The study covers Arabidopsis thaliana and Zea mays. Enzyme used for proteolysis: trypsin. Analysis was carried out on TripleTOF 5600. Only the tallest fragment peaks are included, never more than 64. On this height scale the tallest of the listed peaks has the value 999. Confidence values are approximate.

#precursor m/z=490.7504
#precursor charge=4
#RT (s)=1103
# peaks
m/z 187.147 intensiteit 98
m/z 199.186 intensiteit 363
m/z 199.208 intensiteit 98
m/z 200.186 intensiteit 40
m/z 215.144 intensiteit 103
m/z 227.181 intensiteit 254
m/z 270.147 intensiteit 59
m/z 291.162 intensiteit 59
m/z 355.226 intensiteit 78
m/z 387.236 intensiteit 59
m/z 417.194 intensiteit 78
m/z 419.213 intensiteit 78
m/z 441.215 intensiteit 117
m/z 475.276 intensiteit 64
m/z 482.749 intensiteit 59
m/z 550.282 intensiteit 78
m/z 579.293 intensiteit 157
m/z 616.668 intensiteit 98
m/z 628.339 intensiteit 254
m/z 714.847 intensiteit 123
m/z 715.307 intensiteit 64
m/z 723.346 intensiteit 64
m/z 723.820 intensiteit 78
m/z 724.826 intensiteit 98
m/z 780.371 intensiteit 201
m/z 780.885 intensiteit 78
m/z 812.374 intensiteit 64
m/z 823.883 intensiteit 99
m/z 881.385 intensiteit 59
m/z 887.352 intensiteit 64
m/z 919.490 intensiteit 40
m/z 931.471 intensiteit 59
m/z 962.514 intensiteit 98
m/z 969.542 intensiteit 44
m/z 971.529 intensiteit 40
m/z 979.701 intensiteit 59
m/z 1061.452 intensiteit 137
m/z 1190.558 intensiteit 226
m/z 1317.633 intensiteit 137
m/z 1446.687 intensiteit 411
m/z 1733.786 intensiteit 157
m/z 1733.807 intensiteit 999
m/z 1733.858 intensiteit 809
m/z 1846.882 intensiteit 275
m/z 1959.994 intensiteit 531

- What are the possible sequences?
  IISSIEQKEEGRGNEDR (confidence 0.99)

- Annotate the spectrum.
  1733.807 is y15 | 1446.687 is y12 | 199.186 is a2 | 1846.882 is y16 | 227.181 is b2 | 780.371 is y13²⁺ | 579.293 is b10²⁺ | 1061.452 is y9 | 1317.633 is y11 | 714.847 is y12-H2O²⁺ | 823.883 is y14²⁺ | 417.194 is int SSIE | 723.820 is y12²⁺ | 780.885 is y13²⁺ iso1 | 715.307 is y12-NH3²⁺ | 200.186 is a2 iso1

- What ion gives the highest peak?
  Peak m/z 1733.807 -> y15: the last 15 residues (SSIEQKEEGRGNEDR), charge 1+.

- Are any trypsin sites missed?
  2 altogether: after K8 and R12.

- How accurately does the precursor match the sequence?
  theoretical_mz=490.7487; error=+3.4 ppm.